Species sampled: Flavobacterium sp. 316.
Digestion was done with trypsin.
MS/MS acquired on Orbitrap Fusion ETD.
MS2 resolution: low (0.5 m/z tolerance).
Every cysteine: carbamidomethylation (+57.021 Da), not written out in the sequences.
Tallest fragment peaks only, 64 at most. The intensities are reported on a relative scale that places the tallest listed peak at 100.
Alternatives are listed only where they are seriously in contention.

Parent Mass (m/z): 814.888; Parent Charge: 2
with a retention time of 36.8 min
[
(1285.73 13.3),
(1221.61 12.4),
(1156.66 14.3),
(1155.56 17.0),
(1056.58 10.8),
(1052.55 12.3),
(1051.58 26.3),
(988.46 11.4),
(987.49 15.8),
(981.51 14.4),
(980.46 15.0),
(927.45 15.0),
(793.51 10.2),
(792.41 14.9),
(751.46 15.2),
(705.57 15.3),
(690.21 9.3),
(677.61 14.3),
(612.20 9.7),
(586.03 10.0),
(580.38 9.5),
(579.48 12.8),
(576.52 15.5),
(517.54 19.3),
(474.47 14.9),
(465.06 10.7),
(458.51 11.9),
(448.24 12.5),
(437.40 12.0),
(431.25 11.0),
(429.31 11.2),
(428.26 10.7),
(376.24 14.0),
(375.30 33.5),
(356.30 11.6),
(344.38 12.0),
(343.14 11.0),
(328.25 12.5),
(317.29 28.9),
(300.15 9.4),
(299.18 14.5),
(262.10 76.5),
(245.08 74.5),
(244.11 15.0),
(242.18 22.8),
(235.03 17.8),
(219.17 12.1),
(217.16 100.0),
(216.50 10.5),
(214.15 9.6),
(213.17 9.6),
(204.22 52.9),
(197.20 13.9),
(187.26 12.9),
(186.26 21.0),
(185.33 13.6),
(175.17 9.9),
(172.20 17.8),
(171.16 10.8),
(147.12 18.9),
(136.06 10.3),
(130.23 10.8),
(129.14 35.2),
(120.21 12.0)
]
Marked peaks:
mz,ion
147.12,y1 +K
204.22,y2 +G
317.29,y3 +I
705.57,y7
980.46,y10 +GAM(ox)
1051.58,y11 +A
1285.73,y13 +SM(ox)
245.08,b2 +ML
344.38,b3 +V
431.25,b4 +S
129.14,y1-H2O
186.26,y2-H2O
299.18,y3-H2O
428.26,y4-H2O
429.31,y4-NH3
217.16,a2
517.54,y5 or y11-H2O++
1052.55,y11 13C
Best hit: MLVSM(ox)AGAM(ox)STAEIGK, 0.99
Mods: oxidation on M5 and oxidation on M9
Formula: C66H117N17O24S3
Monoisotopic mass: 1627.7620 Da